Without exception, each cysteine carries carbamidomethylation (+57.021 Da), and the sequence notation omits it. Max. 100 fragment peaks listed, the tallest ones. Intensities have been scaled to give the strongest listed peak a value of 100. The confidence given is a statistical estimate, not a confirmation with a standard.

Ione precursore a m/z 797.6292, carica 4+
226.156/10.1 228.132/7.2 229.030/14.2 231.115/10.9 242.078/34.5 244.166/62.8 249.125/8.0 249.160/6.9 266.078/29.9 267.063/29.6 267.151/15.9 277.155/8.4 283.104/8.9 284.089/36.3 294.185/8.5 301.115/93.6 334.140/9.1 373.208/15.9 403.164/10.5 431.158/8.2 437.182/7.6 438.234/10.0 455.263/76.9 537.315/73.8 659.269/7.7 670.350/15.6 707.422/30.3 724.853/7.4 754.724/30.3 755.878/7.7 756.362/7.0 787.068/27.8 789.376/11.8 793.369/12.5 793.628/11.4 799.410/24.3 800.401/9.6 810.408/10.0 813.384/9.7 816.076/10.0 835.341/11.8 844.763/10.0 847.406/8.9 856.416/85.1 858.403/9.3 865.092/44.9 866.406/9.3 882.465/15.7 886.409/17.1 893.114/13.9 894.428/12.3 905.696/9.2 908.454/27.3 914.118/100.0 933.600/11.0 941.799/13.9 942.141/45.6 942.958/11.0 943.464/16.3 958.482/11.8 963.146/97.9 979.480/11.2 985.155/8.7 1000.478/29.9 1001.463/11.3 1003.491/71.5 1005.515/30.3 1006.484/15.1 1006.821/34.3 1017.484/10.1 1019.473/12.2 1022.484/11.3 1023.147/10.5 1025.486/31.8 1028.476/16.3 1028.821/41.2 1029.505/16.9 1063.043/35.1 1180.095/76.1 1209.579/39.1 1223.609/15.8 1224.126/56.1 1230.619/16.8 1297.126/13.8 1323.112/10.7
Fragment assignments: 244.17 is y2 | 455.26 is y4 | 228.13 is y4++ | 670.35 is y6 | 799.41 is y7 | 856.42 is y8 | 1003.49 is y9 | 1230.62 is y11 | 882.47 is y15++ | 1005.52 is y17++ | 1063.04 is y18++ | 754.72 is y19+++ | 1180.10 is y20++ | 787.07 is y20+++ | 1223.61 is y21++ | 816.08 is y21+++ | 1297.13 is y22++ | 865.09 is y22+++ | 914.12 is y23+++ | 963.15 is y24+++ | 301.12 is b3 | 226.16 is y2-H2O | 438.23 is y4-NH3 | 283.10 is b3-H2O | 284.09 is b3-NH3 | 431.16 is b4-NH3 | 793.37 is precursor-NH3++++ | 249.16 is int YL-CO | 277.16 is int YL | 334.14 is int GEF | 437.18 is int SPHD
Plausible peptides:
1. NGEFFM[Oxidation]SPHDFVTRYLNIFGESQPNPK | confident, 99%
Theoretical neutral mass: 3186.4869 Da | Precursor error: +0.2 ppm | Bonds covered: 16 of 26 | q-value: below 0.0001 | Residues the ladder does not order: N1-E3, F11-V12, T13-L16, N17-I18, S22-Q23, P24-N25, P26-K27

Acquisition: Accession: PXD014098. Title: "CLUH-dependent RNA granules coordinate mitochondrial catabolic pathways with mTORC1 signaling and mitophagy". Sampled organism(s): Mus musculus. Recorded for this sample: material: primary hepatocytes; genotype: liver-specific Cluh knockout. Digestion protease: trypsin. Run on Q Exactive, fragmented with HCD.